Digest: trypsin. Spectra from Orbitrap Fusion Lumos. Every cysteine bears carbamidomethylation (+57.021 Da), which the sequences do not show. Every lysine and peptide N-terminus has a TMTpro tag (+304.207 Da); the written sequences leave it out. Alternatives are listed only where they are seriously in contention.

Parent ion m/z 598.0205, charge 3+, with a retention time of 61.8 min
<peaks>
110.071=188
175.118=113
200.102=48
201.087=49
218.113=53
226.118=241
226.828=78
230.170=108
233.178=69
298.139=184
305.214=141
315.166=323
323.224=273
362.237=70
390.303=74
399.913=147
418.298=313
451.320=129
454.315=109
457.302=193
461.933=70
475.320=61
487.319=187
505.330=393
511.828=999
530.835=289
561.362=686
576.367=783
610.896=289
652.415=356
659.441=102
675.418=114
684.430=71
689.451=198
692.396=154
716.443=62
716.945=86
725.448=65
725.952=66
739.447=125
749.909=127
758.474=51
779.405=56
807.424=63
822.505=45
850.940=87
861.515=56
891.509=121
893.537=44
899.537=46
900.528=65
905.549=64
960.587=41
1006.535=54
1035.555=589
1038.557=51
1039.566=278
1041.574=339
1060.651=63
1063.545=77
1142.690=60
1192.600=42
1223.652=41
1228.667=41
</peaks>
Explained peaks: 218.113 is y2, 315.166 is y3, 362.237 is b1, 475.320 is b2, 454.315 is b3 2+, 511.828 is b4 2+, 561.362 is b5 2+, 610.896 is b6 2+, 675.418 is b7 2+, 739.447 is b8 2+, 200.102 is y2-H2O, 201.087 is y2-NH3, 298.139 is y3-NH3, 305.214 is intact tag
Peptide call: GIKDVVT[Formyl]QPQA
Confidence: highly likely, 90%
Formula: C67[13C]14H136N16[15N]4O24 | Theoretical neutral mass: 1791.0387 Da | Precursor mass error: +0.5 ppm | Matched intensity: 31% | Backbone bonds with an ion: 9 of 10 | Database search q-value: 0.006 | Neutral mass: 1791.040 Da | Order not fixed by the main ion series: Q10-A11